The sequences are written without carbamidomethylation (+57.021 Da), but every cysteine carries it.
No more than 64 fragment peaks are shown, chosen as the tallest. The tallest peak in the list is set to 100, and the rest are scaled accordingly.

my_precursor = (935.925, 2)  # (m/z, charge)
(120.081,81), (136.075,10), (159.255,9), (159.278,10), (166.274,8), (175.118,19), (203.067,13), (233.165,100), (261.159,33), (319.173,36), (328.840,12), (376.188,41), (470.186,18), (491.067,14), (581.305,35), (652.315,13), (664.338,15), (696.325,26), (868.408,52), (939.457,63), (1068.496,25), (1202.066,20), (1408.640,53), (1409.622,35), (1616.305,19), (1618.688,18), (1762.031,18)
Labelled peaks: y(1) (175.118); y(3) (319.173); y(5) (581.305); y(6) (696.325); y(8) (868.408); y(9) (939.457); y(10) (1068.496); y(13) (1408.640); b(2) (261.159); b(3) (376.188); a(2) (233.165); int. DS (203.067); int. PDQE (470.186); Imm-F (120.081); Imm-Y (136.075)
Match: IFDSPDQEATADYVSGR
Posterior probability: 99%
Modified residues: none
Chemical formula: C80H119N21O31

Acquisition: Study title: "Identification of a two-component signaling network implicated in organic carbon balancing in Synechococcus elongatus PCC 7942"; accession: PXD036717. The sample was taken from Synechococcus elongatus PCC 7942 = FACHB-805. Conditions of this sample: strain: PCC 7942; material: cells; genotype: sucrose export strain (CscB-SPS); extract: streptavidin-enriched biotinylated proteins; comparison: RpaA-APEX2 bait versus parent strain without fusion. Enzymatic digestion was performed using trypsin. Measured on Q Exactive. The software merged each recognised isotope cluster into one peak at charge 1.